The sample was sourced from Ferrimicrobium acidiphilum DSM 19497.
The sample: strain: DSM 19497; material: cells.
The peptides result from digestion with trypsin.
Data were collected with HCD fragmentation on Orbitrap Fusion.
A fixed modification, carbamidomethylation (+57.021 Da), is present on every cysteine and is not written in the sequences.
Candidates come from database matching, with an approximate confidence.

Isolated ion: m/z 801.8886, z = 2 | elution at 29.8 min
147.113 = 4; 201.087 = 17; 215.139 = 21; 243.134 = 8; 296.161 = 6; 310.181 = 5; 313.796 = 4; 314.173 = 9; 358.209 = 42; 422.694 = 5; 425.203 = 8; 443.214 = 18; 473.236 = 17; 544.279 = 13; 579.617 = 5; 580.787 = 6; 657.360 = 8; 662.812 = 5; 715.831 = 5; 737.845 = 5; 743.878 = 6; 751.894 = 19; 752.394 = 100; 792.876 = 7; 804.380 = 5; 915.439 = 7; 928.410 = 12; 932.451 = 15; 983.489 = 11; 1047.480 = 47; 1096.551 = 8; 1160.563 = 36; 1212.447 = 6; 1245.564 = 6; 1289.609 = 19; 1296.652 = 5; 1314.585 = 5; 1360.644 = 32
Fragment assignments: 147.113 is y1 +K; 358.209 is y3 +PN; 473.236 is y4 +D; 544.279 is y5 +A; 657.360 is y6 +L; 932.451 is y8 +QM[+15.9949]; 1047.480 is y9 +D; 1160.563 is y10 +L; 580.787 is y10++; 1289.609 is y11 +E; 1360.644 is y12 +A; 243.134 is b2 +EI; 314.173 is b3 +A; 443.214 is b4 +E; 1245.564 is b11; 1296.652 is y12-CH4SO; 296.161 is b3-H2O; 425.203 is b4-H2O; 928.410 is b8-H2O; 215.139 is a2; 792.876 is prec-H2O++; 201.087 is internal-AE
Possible peptides:
1) EIAELDQM[+15.9949]LADPNK - 0.99
Mods: oxidation on M8
Chemical formula: C67H111N17O26S
Monoisotopic mass: 1601.7607 Da
Matched intensity: 64%
Cleavages seen: 10 of 13
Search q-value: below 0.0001
Source protein: N-acetylglucosaminyl-diphospho-decaprenol L-rhamnosyltransferase (wbbL3, A0A0D8FVD5)
Protein's organism: Ferrimicrobium acidiphilum